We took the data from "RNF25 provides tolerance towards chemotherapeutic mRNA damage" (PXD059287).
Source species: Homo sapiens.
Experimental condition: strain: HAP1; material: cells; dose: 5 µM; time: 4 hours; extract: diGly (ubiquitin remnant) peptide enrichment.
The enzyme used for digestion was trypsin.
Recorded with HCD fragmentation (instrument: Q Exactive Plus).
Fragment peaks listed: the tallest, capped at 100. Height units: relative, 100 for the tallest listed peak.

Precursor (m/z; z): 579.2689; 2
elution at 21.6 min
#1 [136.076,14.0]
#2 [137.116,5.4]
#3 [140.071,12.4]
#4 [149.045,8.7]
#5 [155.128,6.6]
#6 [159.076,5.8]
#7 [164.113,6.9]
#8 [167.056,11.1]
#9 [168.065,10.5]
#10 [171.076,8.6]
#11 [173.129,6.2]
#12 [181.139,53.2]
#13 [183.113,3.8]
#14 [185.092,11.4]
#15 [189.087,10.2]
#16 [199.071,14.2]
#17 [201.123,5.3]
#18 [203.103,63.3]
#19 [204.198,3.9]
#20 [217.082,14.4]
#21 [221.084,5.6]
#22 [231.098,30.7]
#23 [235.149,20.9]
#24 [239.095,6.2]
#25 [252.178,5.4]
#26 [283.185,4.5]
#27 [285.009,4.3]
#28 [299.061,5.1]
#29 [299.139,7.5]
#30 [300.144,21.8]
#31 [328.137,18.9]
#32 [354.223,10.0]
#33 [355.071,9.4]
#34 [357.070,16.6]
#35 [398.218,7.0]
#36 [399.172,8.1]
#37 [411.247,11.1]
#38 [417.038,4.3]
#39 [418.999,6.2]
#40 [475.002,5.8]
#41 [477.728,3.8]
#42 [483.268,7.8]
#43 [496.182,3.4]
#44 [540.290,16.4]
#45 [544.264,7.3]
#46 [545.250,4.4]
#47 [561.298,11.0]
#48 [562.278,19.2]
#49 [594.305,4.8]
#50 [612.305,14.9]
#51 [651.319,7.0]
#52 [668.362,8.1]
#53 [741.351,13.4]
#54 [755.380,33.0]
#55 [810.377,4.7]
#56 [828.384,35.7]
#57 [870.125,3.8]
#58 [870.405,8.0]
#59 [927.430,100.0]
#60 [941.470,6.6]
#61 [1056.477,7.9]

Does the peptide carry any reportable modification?
Yes, report a heavy SILAC label on R10.

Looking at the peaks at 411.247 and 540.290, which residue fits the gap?
Observed 129.043, residue mass 129.043, matched to glutamate (E).

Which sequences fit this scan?
TEGDSQEMVR[+6.0201] (confidence 90%)

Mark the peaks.
181.139 is y1, 411.247 is y3, 540.290 is y4, 755.380 is y6, 870.405 is y7, 927.430 is y8, 1056.477 is y9, 231.098 is b2, 164.113 is y1-NH3, 651.319 is y5-NH3, 203.103 is a2

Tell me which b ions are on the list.
b2.

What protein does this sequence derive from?
Inhibitor of nuclear factor kappa-B kinase subunit beta (IKBKB, O14920), residues 583 to 592.

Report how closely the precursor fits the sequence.
By calculation the m/z is 579.2636, which means an error of +9.2 ppm.

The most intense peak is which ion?
At m/z 927.430: y8, corresponding to the last 8 residues (GDSQEMVR), charge 1+.